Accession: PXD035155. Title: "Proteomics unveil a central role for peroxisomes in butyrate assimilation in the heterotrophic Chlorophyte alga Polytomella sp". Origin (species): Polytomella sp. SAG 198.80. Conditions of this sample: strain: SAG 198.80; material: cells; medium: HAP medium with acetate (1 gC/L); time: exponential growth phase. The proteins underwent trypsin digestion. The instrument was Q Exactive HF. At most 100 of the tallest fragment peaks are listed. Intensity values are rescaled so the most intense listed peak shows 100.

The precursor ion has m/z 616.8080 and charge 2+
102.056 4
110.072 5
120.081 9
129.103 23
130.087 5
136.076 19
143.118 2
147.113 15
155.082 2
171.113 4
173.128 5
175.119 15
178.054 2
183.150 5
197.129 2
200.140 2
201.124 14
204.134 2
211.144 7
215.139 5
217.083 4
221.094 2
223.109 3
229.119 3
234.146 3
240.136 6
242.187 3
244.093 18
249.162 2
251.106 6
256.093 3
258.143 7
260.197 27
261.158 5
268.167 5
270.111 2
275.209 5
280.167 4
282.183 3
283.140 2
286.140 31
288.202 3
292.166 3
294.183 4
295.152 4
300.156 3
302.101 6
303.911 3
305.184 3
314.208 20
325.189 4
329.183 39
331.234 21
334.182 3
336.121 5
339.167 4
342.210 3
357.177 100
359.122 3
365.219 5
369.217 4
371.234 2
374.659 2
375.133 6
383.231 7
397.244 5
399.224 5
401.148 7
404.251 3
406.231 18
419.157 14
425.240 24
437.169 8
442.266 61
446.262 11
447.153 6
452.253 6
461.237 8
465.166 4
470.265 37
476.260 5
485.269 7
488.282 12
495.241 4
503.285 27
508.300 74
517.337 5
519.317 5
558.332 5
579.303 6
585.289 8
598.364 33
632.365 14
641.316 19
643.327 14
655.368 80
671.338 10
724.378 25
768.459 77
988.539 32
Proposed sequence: EDGYLFPVHR, probability 98%
Modified residues: none; Formula: C57H81N15O16; Precursor mass error: +2.3 ppm; Matched intensity: 29%; Backbone bonds with an ion: 6 of 9; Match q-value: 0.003; From protein: Galactokinase (PPAR00522_LOCUS5636, A0A7S0UU43); Residues: 369-378; Measured neutral mass: 1231.601 Da; Stretches of unproven order: E1-D2, P7-H9
Peak labels: 102.06 -> a1+, 110.07 -> imm. H, 120.08 -> imm. F, 136.08 -> imm. Y, 175.12 -> y1+, 217.08 -> a2+, 295.15 -> y2-NH3+, 302.10 -> b3+, 336.12 -> int. DGY, 437.17 -> a4+, 447.15 -> b4-H2O+, 465.17 -> b4+, 508.30 -> y4+, 655.37 -> y5+, 768.46 -> y6+, 988.54 -> y8+